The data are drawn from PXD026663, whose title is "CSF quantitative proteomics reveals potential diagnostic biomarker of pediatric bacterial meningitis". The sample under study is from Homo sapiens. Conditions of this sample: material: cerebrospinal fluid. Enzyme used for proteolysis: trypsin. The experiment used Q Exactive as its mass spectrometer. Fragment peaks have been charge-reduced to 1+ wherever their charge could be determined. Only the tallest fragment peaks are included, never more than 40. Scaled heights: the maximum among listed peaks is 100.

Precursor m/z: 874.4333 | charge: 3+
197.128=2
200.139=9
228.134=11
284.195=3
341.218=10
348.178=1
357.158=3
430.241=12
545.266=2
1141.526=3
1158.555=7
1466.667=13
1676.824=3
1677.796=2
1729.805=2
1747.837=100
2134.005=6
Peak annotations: y4 (430.241), y5 +D (545.266), y13 (1466.667), y19 (2134.005), b2 +[Carbamidomethyl]-GL (228.134), b3 +L (341.218), a2 (200.139), int PVC[Carbamidomethyl] (357.158)
Interpretation: [Carbamidomethyl]-GLLFPVC[Carbamidomethyl]TPLPVEGELC[Carbamidomethyl]HDPASR (unlikely)
Observed mass: 2620.278 Da